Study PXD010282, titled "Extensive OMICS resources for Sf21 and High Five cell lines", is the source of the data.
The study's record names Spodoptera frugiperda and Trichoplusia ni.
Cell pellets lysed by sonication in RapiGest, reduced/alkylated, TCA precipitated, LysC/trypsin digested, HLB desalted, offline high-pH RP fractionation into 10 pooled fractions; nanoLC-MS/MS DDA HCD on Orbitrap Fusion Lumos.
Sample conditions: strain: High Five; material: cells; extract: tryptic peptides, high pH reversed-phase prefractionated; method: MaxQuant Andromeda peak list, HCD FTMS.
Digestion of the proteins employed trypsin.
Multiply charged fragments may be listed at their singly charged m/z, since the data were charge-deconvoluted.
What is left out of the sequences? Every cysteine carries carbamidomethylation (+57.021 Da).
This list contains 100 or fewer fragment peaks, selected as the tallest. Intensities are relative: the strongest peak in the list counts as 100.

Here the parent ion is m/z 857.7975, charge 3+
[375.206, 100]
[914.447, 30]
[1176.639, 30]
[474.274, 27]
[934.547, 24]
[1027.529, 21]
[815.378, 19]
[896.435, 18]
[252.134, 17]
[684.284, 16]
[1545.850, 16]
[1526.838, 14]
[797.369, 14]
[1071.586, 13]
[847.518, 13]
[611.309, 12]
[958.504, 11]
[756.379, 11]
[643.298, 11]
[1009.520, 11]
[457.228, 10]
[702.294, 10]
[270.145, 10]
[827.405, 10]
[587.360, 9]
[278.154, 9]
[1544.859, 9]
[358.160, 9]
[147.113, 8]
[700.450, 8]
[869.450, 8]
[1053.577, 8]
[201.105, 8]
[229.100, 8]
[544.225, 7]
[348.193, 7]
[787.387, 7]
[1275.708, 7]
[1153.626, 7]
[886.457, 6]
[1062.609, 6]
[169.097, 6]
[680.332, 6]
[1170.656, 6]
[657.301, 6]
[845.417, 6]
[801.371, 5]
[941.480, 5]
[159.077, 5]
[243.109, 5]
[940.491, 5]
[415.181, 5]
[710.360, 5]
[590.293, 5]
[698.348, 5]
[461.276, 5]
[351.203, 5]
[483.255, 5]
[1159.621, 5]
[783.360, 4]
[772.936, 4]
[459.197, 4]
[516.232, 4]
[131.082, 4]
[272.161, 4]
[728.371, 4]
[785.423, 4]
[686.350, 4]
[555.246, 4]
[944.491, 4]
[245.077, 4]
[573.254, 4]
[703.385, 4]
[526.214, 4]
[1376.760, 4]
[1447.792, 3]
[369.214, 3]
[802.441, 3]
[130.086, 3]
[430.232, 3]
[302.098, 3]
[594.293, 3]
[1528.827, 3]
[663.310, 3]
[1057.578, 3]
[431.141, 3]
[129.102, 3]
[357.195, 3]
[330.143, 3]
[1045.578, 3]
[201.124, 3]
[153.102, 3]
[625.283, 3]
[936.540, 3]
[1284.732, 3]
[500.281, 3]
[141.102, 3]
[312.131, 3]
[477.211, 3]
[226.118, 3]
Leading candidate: SAIGEDELVLPATVNQSFIIVPMK
Confidence: confident, 99%
PTMs: none
Theoretical neutral mass: 2570.3666 Da
Precursor error: +1.6 ppm
Matched intensity: 73%
Cleavages seen: 21 of 23
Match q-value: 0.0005
Protein match: ATP-dependent RNA helicase (LOC113492530, A0A7E5VC45)
Protein positions: 569-592
Organism: Trichoplusia ni
Order not fixed by the main ion series: S1-A2, G4-E5
Assigned peaks: 375.206 (y3); 914.447 (b9); 1176.639 (y10); 474.274 (y4); 934.547 (y8); 1027.529 (b10); 815.378 (b8); 896.435 (b9-H2O); 252.134 (int PAT-H2O); 684.284 (b7-H2O); 1545.850 (y14 isotope); 1526.838 (y14-H2O); 797.369 (b8-H2O); 847.518 (y7); 1009.520 (b10-H2O); 457.228 (int DELV); 702.294 (b7); 270.145 (int PAT); 587.360 (y5); 278.154 (y2); 1544.859 (y14); 358.160 (int DEL); 147.113 (y1); 700.450 (y6); 201.105 (int PM-CO); 229.100 (int PM); 348.193 (int SFI); 787.387 (a8); 1275.708 (y11); 886.457 (a9); 1062.609 (y9); 169.097 (int PA); 159.077 (b2); 243.109 (int NQ); 415.181 (int IGED); 461.276 (int SFII); 483.255 (int PATVN); 1159.621 (y10-NH3); 772.936 (y14 2+); 131.082 (a2); 272.161 (b3); 555.246 (b6-H2O); 245.077 (int ED); 573.254 (b6); 1376.760 (y12); 1447.792 (y13); 369.214 (int PATV); 130.086 (y1-NH3); 302.098 (int GED); 1057.578 (y19 2+); 431.141 (int GEDE); 129.102 (y1-H2O); 357.195 (y3-H2O); 330.143 (int NQS); 1045.578 (y9-NH3); 201.124 (int TV); 141.102 (int PA-CO); 312.131 (int NQS-H2O); 477.211 (int NQSF)